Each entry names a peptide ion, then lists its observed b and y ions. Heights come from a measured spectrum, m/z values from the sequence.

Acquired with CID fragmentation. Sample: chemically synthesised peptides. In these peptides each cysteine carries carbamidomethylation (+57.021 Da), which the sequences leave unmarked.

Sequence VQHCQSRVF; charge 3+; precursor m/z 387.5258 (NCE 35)
796.377:14 = y6;
653.282:1 = b5;
636.346:34 = y5;
531.251:372 = y8^2;
508.288:264 = y4;
498.246:999 = b8^2;
467.222:380 = y7^2;
448.711:91 = b7^2;
421.256:57 = y3;
398.692:181 = y6^2;
365.193:169 = b3;
327.145:59 = b5^2;
318.677:46 = y5^2;
265.155:13 = y2;
263.116:25 = b4^2;
228.134:42 = b2;
211.132:22 = y3^2;
183.100:16 = b3^2;
166.086:232 = y1

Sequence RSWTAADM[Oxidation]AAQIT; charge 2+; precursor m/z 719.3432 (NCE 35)
1205.537:107 = b11;
1194.546:3 = y11;
1077.478:95 = b10;
1008.467:10 = y10;
1006.441:38 = b9;
935.404:27 = b8;
907.419:9 = y9;
836.382:17 = y8;
788.369:20 = b7;
765.345:23 = y7;
673.342:44 = b6;
659.814:999 = b12^2;
603.272:352 = b11^2;
602.305:29 = b5;
539.243:55 = b10^2;
531.267:11 = b4;
503.724:14 = b9^2;
468.206:3 = b8^2;
432.245:2 = y4;
430.220:22 = b3;
394.688:1 = b7^2;
361.208:18 = y3;
244.140:1 = b2;
233.150:13 = y2

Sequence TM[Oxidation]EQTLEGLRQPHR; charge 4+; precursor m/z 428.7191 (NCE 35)
1019.471:1 = b9;
849.366:3 = b7;
805.907:1 = y13^2;
769.375:2 = b13^2;
732.389:1 = y12^2;
720.323:41 = b6;
693.390:1 = y5;
652.319:4 = b11^2;
607.239:276 = b5;
603.839:22 = y10^2;
553.315:137 = y9^2;
537.607:44 = y13^3;
537.289:44 = y4;
513.252:24 = b13^3;
506.192:52 = b4;
496.773:999 = y8^2;
445.581:7 = y11^3;
432.252:50 = y7^2;
409.231:137 = y3;
403.741:50 = y6^2;
402.895:19 = y10^3;
378.133:25 = b3;
369.212:69 = y9^3;
347.199:46 = y5^2;
331.518:39 = y8^3;
312.178:12 = y2;
288.503:22 = y7^3;
269.496:4 = y6^3;
269.148:4 = y4^2;
249.090:29 = b2;
205.119:11 = y3^2;
175.119:33 = y1;
156.593:3 = y2^2;
137.082:1 = y3^3

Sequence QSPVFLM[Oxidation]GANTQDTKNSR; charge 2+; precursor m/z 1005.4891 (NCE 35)
1881.912:7 = y17;
1794.880:22 = y16;
1598.759:126 = y14;
1451.691:215 = y13;
1405.642:54 = b13;
1338.607:369 = y12;
1290.615:49 = b12;
1191.571:442 = y11;
1162.556:11 = b11;
1134.550:153 = y10;
1063.513:358 = y9;
1061.508:71 = b10;
949.470:420 = y8;
947.466:241 = b9;
941.460:981 = y17^2;
918.433:167 = b17^2;
876.428:143 = b8;
849.417:100 = y15^2;
848.422:149 = y7;
819.407:388 = b7;
799.883:113 = y14^2;
726.349:124 = y13^2;
720.363:224 = y6;
672.372:81 = b6;
605.337:999 = y5;
596.289:45 = y11^2;
567.779:81 = y10^2;
559.287:94 = b5;
532.260:84 = y9^2;
504.289:97 = y4;
412.219:39 = b4;
376.194:92 = y3;
313.151:41 = b3

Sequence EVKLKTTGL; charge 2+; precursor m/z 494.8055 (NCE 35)
859.561:4 = y8;
857.509:30 = b8;
800.488:12 = b7;
760.493:224 = y7;
699.440:14 = b6;
632.398:508 = y6;
598.392:40 = b5;
519.314:340 = y5;
470.297:52 = b4;
430.284:999 = y8^2;
429.258:187 = b8^2;
400.747:7 = b7^2;
391.219:80 = y4;
380.750:473 = y7^2;
357.213:28 = b3;
350.224:7 = b6^2;
299.700:2 = b5^2;
290.171:46 = y3;
260.160:7 = y5^2;
229.118:36 = b2;
189.123:65 = y2